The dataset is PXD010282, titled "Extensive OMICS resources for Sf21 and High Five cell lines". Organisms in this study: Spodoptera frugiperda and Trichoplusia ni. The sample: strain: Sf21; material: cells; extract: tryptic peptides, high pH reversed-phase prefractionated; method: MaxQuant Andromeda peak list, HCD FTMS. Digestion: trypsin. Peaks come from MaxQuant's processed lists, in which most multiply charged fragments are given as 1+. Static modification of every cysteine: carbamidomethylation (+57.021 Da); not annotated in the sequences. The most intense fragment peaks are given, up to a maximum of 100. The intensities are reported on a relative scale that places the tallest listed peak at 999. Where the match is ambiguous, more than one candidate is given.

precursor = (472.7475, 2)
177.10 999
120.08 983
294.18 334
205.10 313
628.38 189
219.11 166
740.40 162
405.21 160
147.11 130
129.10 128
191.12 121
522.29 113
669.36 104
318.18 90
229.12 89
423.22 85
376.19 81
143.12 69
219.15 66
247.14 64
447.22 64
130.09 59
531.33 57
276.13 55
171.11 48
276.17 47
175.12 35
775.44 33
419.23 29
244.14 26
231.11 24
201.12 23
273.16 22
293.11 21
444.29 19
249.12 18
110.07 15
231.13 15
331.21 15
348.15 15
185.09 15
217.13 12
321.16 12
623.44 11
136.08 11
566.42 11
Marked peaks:
mz,ion
147.11,y1
294.18,y2
423.22,y3
522.29,y4
669.36,y5
740.40,y6
205.10,b2
276.13,b3
129.10,y1-18
130.09,y1-17
276.17,y2-18
405.21,y3-18
177.10,a2
191.12,int FA-28
201.12,int VE-28
219.11,int FA
219.15,int FV-28
229.12,int VE
247.14,int FV
318.18,int AFV
376.19,int FVE
447.22,int AFVE
120.08,Imm-F
Best match: GFAFVEFK (near certain)
Formula: C48H65N9O11; Theoretical neutral mass: 943.4804 Da; Matched intensity: 86%; Stretches of unproven order: G1-F2